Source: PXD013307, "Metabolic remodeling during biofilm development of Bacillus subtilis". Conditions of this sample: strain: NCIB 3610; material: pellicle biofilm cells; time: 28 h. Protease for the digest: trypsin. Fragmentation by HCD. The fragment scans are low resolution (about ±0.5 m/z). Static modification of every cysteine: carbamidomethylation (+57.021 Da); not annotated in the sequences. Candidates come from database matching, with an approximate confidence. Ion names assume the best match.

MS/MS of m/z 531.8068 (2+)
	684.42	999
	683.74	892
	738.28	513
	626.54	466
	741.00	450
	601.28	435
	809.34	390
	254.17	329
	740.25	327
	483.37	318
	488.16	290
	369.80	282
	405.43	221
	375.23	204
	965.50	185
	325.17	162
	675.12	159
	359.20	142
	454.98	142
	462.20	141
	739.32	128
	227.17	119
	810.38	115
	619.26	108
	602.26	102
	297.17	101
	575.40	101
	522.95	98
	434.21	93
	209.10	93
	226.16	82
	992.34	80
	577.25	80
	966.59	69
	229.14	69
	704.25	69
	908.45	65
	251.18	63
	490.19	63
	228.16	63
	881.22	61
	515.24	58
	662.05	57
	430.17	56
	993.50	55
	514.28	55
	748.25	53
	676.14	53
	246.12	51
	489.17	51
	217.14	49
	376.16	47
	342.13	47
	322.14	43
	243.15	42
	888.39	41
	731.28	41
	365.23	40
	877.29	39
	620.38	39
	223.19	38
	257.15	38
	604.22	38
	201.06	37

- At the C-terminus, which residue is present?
  Arginine, R.

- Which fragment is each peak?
  y2 = 246.12; y3 = 359.20; y4 = 488.16; y5 = 601.28; y6 = 738.28; y6++ = 369.80; y7 = 809.34; y7++ = 405.43; y8 = 908.45; y8++ = 454.98; y9 = 965.50; y9++ = 483.37; b3 = 254.17; b4 = 325.17; b5 = 462.20; b6 = 575.40; b7 = 704.25; b9 = 888.39; y2-NH3 = 229.14; y3-NH3 = 342.13; a3 = 226.16; a4 = 297.17; a5 = 434.21; parent-H2O++ = 522.95; y4 iso1 = 489.17; y5 iso1 = 602.26; y6 iso1 = 739.32; y7 iso1 = 810.38; y9 iso1 = 966.59

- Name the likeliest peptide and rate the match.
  {"PGVAHLELAR": "high"}

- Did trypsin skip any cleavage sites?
  There are none.